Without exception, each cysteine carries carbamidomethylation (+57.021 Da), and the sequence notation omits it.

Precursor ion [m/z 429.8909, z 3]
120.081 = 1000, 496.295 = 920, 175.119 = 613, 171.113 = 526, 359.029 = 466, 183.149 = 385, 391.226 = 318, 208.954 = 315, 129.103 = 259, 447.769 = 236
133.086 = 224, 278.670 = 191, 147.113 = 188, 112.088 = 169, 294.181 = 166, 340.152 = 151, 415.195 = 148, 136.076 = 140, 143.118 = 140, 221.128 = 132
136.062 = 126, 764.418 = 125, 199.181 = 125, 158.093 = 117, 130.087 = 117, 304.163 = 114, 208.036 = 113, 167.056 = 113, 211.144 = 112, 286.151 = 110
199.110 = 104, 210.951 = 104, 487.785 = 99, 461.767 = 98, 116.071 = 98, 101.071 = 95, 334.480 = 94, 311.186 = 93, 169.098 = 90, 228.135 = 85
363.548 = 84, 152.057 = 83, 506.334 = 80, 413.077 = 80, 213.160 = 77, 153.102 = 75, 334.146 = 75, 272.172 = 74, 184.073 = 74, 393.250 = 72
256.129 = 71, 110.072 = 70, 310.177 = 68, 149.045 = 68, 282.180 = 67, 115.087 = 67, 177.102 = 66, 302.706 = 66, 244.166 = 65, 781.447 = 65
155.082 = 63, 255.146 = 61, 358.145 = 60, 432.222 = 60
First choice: TPPIGVS(+79.97)PQRR
Probability: 0.99
PTMs: phosphorylation on S7 | Chemical formula: C52H91N18O18P | Calculated monoisotopic mass: 1286.6496 Da | Precursor error: +1.0 ppm
Peak assignments: Imm-Q = 101.071; Imm-R-NH3 = 112.088; y1-NH3 = 158.093; a2 = 171.113; y1 = 175.119; b2 = 199.110; y4 2+ = 278.670; b4-H2O = 391.226; y8-H3PO4 2+ = 447.769; y9-H3PO4 2+ = 496.295; y7-H3PO4 = 781.447

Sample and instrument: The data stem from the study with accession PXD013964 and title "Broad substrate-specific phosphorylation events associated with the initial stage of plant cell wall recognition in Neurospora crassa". Sample: Neurospora crassa. Recorded for this sample: strain: FGSC 2489; genotype: wild type; medium: Vogel's salts, pre-grown on 2% sucrose; treatment: cellobiose; dose: 0.5%; time: 2 minute; extract: IMAC phosphopeptide enrichment. Data acquired on Q Exactive.